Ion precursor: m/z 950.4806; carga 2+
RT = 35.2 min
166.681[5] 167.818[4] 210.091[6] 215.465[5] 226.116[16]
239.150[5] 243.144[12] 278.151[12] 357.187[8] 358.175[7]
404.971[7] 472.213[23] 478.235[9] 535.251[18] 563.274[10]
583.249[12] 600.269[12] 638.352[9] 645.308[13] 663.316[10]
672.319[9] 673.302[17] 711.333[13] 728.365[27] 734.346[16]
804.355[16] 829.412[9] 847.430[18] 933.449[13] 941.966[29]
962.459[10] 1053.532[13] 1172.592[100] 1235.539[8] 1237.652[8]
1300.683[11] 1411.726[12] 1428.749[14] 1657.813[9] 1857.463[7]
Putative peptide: NKNDQKPLDLAQGAEMK
Estimated probability: 0.99
Formula: C79H134N24O28S; Calculated mass: 1898.9520 Da; Share of listed intensity explained: 77%; Bond coverage: 12 of 16; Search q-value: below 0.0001; Protein match: Oxysterol-binding protein-related protein 1 (OSBPL1A, Q9BXW6); Order not shown by the fragments: N1-K2, P7-L8, A14-E15, M16-K17
Assignments: {"278.15": "y2", "478.24": "y4", "535.25": "y5", "663.32": "y6", "734.35": "y7", "847.43": "y8", "962.46": "y9", "1172.59": "y11", "1300.68": "y12", "1428.75": "y13", "1657.81": "y15", "829.41": "y15^2+", "243.14": "b2", "357.19": "b3", "472.21": "b4", "600.27": "b5", "728.37": "b6", "1053.53": "b9", "1237.65": "b11", "1411.73": "y13-17", "226.12": "b2-17", "583.25": "b5-17", "711.33": "b6-17", "941.97": "parent-17^2+", "638.35": "internal PLDLAQ"}

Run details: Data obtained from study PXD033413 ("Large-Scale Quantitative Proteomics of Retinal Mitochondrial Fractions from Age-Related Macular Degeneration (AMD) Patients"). organism=Homo sapiens. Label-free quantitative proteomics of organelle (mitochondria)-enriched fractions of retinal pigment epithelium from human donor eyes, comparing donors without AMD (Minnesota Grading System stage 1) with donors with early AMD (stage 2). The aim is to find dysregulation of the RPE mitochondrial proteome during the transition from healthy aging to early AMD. Sample details: material: retinal pigment epithelium, organelle-enriched fraction; clinical group: early AMD (Minnesota Grading System stage 2). Proteins were digested with trypsin. Spectrometer: Orbitrap Fusion Lumos.